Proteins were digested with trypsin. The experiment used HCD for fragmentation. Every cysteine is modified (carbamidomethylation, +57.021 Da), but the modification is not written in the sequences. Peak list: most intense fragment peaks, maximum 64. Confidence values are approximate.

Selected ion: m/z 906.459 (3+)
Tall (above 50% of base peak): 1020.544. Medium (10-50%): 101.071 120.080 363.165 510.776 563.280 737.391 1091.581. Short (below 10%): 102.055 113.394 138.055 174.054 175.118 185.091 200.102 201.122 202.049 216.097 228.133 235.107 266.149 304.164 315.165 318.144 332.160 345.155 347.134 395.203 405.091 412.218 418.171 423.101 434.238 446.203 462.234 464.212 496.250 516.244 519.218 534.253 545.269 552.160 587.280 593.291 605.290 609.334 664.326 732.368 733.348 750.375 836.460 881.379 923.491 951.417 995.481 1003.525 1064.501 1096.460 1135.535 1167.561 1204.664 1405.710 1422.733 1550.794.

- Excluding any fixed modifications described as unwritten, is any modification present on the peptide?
  Yes, it has dioxidation on W13.

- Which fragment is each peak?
  175.12 -> y1 +R, 395.20 -> y3 +GY, 496.25 -> y4 +T, 609.33 -> y5 +L, 737.39 -> y6 +Q, 836.46 -> y7 +V, 923.49 -> y8 +S, 1020.54 -> y9 +P, 510.78 -> y9^2, 1091.58 -> y10 +A, 1204.66 -> y11 +I, 1422.73 -> y12 +W[Dioxidation], 1550.79 -> y13 +Q, 235.11 -> b2 +FS, 363.17 -> b3 +Q, 462.23 -> b4 +V, 563.28 -> b5 +T, 995.48 -> b9, 1167.56 -> b11 +TA, 1003.53 -> y9-NH3, 1405.71 -> y12-NH3, 345.16 -> b3-H2O, 545.27 -> b5-H2O, 434.24 -> a4, 185.09 -> int. PS, 200.10 -> int. AQ, 201.12 -> int. VT, 216.10 -> int. SQ, 228.13 -> int. QV, 304.16 -> int. W[Dioxidation]I-CO, 315.17 -> int. SQV, 332.16 -> int. W[Dioxidation]I, 347.13 -> int. QW[Dioxidation], 412.22 -> int. PSVQ, 418.17 -> int. AQW[Dioxidation], 519.22 -> int. TAQW[Dioxidation], 534.25 -> int. PTSFT, 605.29 -> int. PTSFTA, 101.07 -> Q immonium, 120.08 -> F immonium

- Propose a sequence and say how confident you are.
  * FSQVTPTSFTAQW[Dioxidation]IAPSVQLTGYR - high, 90%

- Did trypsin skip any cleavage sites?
  Missed cleavages: none.

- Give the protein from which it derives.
  Fibronectin (Fn1, P11276), residues 1820 to 1843 (other genes whose proteins hold it: 2).